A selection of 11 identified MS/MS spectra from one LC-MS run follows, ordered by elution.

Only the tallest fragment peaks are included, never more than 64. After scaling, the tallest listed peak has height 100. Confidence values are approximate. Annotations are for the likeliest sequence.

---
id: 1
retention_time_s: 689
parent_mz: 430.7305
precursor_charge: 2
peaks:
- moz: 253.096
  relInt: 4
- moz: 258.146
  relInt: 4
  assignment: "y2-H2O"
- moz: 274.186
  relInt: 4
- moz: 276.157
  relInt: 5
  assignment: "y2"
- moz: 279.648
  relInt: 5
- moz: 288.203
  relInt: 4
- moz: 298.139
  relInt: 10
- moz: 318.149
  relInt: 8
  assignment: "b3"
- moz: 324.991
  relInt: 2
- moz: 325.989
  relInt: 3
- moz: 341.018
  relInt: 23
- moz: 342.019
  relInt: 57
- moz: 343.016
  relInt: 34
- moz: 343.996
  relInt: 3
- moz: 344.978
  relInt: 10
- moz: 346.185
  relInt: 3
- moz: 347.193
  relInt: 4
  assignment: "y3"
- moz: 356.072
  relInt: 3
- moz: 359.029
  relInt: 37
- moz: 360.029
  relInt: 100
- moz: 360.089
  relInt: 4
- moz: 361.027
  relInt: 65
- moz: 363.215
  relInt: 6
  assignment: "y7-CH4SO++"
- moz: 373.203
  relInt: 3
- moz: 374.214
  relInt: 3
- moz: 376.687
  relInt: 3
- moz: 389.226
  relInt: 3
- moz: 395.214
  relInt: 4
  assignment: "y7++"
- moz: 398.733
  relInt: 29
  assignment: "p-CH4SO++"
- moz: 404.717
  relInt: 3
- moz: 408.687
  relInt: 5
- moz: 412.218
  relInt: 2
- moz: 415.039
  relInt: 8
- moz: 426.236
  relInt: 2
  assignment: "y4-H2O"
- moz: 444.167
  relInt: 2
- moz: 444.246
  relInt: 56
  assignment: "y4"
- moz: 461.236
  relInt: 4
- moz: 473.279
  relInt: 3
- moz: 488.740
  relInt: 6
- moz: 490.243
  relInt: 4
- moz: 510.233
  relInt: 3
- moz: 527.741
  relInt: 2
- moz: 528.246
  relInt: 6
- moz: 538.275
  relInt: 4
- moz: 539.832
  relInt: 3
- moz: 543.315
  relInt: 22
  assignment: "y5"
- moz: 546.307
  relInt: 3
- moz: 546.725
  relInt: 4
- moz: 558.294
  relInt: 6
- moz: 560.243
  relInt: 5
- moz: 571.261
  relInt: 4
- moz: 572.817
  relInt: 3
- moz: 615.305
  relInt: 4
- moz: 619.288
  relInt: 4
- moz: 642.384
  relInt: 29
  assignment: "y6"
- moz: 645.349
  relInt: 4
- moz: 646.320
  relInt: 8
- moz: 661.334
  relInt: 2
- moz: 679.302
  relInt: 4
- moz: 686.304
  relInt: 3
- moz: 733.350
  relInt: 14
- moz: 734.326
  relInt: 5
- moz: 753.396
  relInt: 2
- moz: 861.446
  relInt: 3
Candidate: AM(ox)VVPAEK (confidence 0.99)
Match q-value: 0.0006
From protein: Aspartate--tRNA(Asp/Asn) ligase (aspS, Q1D3C3)
Measured neutral mass: 859.446 Da

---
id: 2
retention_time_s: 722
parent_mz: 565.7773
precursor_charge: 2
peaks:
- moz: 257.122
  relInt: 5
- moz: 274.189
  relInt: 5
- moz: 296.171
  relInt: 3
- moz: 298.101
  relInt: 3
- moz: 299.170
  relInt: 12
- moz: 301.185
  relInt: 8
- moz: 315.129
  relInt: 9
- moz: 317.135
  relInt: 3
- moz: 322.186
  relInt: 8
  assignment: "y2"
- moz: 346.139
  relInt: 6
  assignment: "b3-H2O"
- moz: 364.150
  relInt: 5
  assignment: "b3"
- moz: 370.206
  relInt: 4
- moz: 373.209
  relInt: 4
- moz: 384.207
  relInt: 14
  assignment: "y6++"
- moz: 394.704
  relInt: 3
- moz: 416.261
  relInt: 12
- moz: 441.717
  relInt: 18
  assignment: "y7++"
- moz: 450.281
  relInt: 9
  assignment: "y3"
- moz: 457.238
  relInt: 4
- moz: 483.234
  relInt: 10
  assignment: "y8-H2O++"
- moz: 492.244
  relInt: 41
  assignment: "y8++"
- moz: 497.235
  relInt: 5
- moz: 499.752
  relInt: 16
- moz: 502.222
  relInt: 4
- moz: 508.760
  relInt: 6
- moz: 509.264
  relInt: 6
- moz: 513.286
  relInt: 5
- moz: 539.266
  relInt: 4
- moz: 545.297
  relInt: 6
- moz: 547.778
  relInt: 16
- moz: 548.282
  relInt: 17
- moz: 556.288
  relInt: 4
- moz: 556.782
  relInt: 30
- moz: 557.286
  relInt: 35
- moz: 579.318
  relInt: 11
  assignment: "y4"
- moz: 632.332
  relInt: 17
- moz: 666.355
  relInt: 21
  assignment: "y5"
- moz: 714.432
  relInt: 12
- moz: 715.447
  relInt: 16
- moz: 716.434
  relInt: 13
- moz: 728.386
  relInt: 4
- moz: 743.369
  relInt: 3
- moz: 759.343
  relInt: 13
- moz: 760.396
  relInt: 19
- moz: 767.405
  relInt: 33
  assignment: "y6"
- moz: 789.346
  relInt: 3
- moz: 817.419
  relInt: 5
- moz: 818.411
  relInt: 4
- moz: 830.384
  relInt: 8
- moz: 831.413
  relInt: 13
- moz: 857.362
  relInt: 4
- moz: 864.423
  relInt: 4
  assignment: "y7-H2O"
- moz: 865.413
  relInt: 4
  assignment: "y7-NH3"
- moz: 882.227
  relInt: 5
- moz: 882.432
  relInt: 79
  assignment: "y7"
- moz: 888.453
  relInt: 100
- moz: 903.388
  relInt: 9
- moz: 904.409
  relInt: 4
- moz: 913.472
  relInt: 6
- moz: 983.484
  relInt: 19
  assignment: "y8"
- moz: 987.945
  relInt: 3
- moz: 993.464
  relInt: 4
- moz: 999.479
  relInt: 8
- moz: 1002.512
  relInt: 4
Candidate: FTDTSEKFR (confidence 0.99)
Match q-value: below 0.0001
From protein: ATP-dependent zinc metalloprotease FtsH (ftsH, Q1D491)
Measured neutral mass: 1129.540 Da
Probably mixed in: LQGAQSEGLAR (2+), giving 299.170 b3 | 370.206 b4 | 416.261 y4 | 632.332 y6 | 760.396 y7 | 888.453 y9

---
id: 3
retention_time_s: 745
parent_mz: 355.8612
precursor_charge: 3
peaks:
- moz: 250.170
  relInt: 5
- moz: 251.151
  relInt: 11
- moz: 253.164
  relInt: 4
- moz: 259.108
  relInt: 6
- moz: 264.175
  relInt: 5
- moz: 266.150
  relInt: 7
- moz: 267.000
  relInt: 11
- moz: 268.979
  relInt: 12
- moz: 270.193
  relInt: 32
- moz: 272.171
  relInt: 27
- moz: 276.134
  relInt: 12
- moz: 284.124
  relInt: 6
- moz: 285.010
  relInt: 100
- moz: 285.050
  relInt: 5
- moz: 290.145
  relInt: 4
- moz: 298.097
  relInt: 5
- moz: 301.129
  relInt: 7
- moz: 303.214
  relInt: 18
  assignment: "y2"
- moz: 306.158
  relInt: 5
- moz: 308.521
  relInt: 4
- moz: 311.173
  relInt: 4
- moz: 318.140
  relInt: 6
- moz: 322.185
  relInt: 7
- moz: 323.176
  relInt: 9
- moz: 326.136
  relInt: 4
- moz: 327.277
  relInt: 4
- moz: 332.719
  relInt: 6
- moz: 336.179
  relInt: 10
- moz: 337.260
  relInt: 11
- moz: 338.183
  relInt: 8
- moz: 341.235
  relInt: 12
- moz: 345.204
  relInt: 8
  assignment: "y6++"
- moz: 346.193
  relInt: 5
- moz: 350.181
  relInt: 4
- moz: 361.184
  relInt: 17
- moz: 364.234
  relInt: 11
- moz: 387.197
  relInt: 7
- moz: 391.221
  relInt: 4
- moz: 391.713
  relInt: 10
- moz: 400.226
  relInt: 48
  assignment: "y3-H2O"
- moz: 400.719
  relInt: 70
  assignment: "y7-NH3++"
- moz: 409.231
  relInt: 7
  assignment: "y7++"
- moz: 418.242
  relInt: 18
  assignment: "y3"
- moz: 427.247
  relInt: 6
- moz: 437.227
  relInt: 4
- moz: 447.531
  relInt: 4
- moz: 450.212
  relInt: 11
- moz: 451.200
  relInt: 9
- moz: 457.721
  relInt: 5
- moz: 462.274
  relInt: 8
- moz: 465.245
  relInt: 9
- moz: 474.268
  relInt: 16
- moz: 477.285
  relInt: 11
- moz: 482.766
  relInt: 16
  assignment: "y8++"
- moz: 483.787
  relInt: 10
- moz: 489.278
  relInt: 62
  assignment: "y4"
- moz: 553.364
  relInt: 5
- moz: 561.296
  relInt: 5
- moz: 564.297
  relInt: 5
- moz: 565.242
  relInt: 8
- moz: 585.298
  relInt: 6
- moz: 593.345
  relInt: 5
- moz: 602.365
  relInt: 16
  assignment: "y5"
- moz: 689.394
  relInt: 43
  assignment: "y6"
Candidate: TFQSIADRK (confidence 0.99)
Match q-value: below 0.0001
From protein: Adventurous-gliding motility protein Z (aglZ, Q1D823)
Measured neutral mass: 1064.562 Da

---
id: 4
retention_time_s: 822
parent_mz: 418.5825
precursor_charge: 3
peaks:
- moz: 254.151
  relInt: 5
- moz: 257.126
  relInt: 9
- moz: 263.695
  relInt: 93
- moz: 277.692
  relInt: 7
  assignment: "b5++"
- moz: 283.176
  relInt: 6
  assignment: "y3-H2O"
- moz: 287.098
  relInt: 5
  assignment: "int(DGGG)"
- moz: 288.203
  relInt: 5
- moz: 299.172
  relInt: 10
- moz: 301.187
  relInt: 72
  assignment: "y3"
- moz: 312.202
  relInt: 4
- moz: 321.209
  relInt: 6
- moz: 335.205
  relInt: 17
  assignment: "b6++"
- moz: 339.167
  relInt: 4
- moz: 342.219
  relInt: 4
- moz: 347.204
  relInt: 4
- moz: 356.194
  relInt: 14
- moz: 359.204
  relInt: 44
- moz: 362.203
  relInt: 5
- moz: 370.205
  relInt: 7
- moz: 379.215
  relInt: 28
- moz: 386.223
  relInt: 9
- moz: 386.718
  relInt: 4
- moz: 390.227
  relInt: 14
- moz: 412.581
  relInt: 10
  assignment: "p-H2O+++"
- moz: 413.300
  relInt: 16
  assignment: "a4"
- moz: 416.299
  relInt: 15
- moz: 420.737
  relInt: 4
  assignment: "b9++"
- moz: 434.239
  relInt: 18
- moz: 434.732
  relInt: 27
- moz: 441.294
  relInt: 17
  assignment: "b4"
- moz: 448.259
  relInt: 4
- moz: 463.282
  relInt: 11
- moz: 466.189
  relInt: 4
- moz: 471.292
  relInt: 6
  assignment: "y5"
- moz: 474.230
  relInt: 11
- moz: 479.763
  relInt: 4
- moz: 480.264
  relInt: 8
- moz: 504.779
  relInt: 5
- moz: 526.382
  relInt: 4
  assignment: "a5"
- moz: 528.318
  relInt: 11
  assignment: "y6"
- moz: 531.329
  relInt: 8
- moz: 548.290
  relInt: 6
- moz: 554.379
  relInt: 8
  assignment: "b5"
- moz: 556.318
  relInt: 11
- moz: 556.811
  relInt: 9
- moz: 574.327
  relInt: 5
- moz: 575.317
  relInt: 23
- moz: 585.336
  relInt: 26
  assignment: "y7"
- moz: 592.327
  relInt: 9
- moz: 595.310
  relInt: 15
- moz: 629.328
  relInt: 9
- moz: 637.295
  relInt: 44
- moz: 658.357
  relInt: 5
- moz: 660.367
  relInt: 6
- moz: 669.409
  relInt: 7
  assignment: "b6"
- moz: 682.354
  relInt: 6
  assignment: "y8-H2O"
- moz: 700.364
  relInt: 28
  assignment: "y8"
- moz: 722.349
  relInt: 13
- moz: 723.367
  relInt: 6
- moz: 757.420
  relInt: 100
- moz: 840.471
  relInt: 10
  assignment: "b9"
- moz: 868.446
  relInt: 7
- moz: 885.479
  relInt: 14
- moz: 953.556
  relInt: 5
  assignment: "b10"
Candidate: RKGVLDGGGLPGK (confidence 0.99)
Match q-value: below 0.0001
From protein: DNA gyrase subunit B (gyrB, O33367)
Measured neutral mass: 1252.726 Da
Probably mixed in: AANLQPEDLRK (3+), giving 257.126 b3 | 416.299 y3 | 531.329 y4 | 660.367 y5 | 757.420 y6 | 885.479 y7

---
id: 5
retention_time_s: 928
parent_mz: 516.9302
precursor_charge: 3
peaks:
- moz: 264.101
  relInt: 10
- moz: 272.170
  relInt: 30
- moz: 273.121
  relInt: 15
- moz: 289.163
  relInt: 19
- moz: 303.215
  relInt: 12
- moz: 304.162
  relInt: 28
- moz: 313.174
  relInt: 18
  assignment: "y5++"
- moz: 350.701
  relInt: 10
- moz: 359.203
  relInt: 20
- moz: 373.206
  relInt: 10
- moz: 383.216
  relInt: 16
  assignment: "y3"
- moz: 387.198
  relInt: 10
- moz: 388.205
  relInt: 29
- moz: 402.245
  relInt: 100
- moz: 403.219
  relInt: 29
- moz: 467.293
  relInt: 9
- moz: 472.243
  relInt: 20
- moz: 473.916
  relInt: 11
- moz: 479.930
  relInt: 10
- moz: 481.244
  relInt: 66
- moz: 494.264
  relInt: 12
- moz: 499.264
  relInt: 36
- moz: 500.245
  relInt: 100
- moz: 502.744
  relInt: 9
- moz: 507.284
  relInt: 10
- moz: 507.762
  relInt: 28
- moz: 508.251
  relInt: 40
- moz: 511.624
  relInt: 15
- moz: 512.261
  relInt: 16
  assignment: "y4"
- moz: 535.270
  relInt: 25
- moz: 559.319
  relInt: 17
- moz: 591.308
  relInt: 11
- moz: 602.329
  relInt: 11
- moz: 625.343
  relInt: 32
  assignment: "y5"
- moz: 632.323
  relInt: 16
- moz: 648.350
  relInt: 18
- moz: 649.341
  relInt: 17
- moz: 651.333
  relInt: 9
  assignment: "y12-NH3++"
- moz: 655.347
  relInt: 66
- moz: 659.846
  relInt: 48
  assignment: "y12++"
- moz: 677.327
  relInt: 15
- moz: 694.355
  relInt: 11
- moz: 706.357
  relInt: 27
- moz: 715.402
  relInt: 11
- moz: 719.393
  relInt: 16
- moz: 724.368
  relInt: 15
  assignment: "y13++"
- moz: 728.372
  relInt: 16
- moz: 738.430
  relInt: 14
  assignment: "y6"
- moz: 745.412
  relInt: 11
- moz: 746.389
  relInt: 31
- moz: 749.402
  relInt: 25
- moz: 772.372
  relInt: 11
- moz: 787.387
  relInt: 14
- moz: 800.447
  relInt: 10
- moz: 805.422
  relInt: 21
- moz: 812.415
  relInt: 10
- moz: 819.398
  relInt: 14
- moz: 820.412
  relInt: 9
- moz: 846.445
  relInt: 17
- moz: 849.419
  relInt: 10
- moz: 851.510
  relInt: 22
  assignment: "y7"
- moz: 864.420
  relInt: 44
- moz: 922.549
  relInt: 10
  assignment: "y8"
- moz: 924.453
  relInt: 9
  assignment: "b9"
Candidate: TEGSDHALILEAHR (confidence 0.90)
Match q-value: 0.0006
From protein: Phosphoenolpyruvate-protein phosphotransferase (ptsI, Q1CY71)
Measured neutral mass: 1547.769 Da

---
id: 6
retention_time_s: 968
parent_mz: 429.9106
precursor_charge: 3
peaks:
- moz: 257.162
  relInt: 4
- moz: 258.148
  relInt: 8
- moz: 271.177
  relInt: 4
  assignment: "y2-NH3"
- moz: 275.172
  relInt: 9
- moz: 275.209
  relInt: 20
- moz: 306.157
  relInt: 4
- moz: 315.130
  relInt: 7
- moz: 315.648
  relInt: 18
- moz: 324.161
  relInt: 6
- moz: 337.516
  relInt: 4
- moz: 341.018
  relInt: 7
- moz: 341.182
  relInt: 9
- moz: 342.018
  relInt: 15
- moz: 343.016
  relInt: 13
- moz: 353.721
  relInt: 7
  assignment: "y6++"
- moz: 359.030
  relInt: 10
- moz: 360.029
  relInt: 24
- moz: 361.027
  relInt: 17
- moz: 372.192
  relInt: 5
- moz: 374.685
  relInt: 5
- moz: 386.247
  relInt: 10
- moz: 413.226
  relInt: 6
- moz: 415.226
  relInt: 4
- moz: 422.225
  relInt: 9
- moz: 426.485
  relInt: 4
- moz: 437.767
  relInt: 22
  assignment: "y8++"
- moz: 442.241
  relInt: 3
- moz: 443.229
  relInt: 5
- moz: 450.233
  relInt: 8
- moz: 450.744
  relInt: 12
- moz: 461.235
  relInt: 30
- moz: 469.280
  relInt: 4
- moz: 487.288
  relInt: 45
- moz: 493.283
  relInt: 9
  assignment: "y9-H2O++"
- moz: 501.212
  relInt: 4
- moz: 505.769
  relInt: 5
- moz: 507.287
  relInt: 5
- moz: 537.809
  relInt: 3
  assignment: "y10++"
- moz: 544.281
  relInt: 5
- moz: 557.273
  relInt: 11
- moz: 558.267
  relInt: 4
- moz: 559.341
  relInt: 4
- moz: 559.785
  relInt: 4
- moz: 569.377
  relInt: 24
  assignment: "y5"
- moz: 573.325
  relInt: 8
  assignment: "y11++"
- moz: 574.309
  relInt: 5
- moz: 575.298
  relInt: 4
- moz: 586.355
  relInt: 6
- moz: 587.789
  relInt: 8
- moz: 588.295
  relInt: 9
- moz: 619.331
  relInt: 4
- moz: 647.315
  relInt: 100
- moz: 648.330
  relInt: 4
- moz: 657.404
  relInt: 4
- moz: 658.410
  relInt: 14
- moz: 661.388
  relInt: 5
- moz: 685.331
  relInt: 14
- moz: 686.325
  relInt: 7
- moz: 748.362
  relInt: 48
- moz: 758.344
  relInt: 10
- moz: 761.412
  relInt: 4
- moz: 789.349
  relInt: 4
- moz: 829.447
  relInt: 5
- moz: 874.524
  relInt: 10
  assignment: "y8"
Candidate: AAAAEPAHPALLR (confidence 0.90)
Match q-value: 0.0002
From protein: histidine kinase (MXAN_6953, Q1CX05)
Measured neutral mass: 1286.710 Da

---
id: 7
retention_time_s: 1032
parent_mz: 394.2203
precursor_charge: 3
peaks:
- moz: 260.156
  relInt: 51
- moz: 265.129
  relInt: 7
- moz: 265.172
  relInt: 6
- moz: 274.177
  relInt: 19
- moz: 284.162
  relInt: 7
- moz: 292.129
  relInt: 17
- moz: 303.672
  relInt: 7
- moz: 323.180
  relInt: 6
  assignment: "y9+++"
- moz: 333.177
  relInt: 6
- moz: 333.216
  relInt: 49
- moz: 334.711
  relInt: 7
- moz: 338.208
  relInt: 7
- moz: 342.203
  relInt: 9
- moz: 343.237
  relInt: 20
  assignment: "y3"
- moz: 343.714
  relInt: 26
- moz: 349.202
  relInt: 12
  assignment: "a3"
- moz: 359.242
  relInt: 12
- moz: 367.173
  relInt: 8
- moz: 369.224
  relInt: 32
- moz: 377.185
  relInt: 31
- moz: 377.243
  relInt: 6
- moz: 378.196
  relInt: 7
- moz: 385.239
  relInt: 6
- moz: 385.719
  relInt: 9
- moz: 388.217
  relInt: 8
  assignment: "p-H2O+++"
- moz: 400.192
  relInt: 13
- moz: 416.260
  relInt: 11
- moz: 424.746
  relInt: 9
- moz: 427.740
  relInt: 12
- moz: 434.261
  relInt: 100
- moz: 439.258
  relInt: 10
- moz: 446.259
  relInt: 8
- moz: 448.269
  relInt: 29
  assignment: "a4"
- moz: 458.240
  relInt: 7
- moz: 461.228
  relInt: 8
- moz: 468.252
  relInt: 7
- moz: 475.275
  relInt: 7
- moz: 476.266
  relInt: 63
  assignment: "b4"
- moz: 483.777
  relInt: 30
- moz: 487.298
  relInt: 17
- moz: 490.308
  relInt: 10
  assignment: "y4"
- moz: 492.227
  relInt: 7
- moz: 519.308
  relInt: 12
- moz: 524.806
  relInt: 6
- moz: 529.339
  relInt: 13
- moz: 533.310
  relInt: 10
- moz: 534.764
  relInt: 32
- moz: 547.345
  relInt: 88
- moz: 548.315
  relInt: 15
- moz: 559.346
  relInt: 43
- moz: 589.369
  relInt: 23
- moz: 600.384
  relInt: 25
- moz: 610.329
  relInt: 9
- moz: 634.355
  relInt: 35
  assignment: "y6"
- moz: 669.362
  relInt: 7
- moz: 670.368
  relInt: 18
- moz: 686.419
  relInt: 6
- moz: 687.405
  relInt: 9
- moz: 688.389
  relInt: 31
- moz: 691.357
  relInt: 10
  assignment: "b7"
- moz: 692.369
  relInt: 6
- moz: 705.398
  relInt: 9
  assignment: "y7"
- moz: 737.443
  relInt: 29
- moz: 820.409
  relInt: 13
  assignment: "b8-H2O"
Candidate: GRYVASGFVPK (confidence 0.90)
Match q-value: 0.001
From protein: Type II/IV secretion system protein (MXAN_3107, Q1D7R3)
Measured neutral mass: 1179.639 Da

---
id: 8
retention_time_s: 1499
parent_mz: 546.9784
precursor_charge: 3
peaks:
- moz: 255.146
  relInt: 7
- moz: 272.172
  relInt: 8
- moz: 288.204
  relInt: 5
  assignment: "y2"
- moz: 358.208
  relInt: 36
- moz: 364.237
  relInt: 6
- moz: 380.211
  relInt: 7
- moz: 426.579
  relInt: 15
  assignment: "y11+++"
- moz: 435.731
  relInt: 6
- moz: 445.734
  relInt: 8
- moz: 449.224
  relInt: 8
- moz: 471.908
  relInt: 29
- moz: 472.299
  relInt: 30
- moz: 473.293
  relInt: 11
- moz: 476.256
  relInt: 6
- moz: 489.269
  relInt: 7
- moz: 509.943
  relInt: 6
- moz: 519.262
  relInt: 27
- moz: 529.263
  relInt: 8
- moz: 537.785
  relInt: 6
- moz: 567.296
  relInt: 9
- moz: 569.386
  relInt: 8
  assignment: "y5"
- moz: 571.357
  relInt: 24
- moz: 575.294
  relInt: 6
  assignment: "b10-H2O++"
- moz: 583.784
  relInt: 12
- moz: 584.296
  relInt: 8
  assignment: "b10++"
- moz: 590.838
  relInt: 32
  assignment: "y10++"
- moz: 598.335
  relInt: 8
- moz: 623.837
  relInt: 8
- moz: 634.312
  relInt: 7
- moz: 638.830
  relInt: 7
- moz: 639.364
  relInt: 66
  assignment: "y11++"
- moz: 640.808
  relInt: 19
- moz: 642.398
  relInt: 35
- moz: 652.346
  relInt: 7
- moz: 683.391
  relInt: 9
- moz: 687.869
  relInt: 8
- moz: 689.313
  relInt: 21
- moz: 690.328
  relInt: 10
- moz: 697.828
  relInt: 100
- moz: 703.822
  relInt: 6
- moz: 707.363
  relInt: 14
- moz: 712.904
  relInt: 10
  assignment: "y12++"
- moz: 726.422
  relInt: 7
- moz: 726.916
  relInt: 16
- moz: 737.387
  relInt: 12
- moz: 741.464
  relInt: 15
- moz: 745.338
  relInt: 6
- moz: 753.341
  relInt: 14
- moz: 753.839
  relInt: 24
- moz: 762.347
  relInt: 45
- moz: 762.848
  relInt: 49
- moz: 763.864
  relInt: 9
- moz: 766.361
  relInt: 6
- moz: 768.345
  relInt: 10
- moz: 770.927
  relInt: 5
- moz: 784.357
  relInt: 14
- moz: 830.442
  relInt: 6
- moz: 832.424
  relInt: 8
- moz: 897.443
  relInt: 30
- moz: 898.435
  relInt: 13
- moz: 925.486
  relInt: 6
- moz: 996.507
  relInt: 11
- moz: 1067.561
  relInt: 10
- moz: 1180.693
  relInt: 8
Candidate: TLFPPEKEQPALLR (confidence 0.90)
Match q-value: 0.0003
From protein: Periplasmic chaperone PpiD (MXAN_2644, Q1D910)
Measured neutral mass: 1637.913 Da

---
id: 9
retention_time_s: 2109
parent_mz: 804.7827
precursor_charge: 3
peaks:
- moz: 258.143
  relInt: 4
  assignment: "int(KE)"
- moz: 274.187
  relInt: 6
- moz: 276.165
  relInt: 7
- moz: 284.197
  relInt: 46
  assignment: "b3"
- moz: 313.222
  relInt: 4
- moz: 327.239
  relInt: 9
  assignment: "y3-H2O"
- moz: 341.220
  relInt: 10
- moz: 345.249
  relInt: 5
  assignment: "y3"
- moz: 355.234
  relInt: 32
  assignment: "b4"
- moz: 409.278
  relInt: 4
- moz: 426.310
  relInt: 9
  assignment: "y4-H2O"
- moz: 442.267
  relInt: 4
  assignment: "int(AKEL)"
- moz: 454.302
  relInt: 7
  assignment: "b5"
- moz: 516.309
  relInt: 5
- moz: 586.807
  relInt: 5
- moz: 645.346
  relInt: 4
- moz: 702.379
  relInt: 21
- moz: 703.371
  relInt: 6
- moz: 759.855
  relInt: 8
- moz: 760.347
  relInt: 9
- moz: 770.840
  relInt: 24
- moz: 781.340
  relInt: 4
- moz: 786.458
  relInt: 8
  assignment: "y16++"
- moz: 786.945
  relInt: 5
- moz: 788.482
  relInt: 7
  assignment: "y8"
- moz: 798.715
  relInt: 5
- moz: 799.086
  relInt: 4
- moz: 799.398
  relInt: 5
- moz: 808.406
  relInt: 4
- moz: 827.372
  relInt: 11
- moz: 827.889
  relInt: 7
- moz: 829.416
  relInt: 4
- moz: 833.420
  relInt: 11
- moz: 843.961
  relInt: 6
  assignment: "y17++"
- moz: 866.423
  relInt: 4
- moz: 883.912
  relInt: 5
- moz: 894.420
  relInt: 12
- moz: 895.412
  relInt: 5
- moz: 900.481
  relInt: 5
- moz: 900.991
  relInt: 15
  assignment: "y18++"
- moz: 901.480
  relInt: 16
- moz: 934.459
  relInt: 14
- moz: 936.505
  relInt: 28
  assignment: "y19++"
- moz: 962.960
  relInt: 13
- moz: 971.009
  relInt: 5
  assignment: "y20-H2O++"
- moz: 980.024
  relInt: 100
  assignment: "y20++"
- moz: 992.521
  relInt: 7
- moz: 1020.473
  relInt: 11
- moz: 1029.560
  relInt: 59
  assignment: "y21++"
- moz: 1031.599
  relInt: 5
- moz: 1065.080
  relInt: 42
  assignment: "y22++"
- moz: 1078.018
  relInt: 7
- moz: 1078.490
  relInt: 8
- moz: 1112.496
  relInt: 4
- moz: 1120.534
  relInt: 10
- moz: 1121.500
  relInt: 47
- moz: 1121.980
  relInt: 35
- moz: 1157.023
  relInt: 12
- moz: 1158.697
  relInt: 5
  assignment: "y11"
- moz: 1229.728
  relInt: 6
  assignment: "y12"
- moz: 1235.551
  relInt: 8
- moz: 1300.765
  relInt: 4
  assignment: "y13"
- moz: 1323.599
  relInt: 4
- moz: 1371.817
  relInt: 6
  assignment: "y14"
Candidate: GILAVSANDAEAAAKELGTSVVVVK (confidence 0.99)
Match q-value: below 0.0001
From protein: Succinate--CoA ligase [ADP-forming] subunit beta (sucC, Q1D6I9)
Measured neutral mass: 2411.326 Da

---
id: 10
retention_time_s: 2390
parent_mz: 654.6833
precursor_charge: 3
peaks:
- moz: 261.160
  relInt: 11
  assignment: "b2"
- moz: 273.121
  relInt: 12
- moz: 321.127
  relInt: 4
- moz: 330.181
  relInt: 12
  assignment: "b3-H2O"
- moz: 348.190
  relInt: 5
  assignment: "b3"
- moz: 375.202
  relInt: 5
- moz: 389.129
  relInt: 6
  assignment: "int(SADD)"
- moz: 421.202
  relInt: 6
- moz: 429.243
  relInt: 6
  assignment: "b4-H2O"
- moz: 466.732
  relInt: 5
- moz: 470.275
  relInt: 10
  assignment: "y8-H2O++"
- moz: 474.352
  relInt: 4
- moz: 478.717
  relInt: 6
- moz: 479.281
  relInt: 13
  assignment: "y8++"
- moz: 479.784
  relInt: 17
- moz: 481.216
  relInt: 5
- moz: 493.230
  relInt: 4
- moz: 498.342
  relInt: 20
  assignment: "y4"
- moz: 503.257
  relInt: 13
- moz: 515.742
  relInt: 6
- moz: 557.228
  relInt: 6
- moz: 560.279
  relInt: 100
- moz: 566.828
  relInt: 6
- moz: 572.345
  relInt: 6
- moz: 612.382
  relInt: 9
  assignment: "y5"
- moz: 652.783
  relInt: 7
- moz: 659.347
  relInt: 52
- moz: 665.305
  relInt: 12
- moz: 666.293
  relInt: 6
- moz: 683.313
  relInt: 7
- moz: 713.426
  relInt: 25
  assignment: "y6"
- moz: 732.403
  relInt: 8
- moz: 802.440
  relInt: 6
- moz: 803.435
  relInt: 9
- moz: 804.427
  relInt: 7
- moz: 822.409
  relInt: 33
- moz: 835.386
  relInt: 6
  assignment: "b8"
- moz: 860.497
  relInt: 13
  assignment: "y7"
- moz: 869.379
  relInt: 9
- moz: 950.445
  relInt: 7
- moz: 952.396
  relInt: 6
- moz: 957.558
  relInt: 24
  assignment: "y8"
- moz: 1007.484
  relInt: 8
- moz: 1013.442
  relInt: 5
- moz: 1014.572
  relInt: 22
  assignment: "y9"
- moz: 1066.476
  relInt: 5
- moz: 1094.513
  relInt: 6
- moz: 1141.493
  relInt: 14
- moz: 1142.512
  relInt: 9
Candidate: LFSVSADDLGPFTNPLLR (confidence 0.99)
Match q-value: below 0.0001
From protein: N-acetyltransferase domain-containing protein (MXAN_1267, Q1DCU9)
Measured neutral mass: 1961.028 Da
Probably mixed in: NAHSATTWSGQYVGGAEAR (3+), giving 481.216 b5 | 503.257 y5 | 560.279 y6 | 659.347 y7 | 683.313 b7 | 822.409 y8 | 1007.484 y10 | 1013.442 b10

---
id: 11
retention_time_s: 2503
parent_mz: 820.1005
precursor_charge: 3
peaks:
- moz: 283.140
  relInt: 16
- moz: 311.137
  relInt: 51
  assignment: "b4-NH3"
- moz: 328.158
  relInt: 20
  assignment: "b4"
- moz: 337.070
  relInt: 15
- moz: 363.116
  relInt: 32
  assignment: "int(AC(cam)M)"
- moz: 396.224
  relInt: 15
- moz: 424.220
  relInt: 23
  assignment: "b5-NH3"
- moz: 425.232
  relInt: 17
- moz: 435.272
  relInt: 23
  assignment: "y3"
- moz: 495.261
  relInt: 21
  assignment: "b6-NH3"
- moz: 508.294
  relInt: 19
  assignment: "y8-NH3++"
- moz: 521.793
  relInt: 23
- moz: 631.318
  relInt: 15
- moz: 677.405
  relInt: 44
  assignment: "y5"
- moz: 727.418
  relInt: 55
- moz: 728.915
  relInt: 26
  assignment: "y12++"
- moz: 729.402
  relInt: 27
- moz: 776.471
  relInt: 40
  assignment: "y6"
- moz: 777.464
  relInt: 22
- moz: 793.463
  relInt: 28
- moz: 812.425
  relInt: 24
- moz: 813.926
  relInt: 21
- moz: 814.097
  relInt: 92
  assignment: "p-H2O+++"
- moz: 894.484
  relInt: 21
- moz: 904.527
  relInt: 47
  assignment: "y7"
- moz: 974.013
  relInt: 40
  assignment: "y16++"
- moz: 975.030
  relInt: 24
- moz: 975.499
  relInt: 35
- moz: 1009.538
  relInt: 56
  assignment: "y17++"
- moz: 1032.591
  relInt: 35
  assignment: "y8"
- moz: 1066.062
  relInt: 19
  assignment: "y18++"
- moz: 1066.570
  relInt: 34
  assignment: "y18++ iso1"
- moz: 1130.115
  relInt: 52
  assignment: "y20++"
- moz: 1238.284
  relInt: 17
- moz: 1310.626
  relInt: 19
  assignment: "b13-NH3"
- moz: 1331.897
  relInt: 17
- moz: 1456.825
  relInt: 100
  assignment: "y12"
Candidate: QAGALAC(cam)MAKPLDVQQVLELFR (confidence 0.90)
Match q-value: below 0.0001
From protein: DNA-binding response regulator (MXAN_1093, Q1DDC0)
Measured neutral mass: 2457.280 Da

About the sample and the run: The sample was prepared from Myxococcus xanthus DK 1622. The sample: strain: DK1622 background; material: cells. The peptides come from proteins digested with trypsin. Acquired on Orbitrap Exploris 480 with HCD.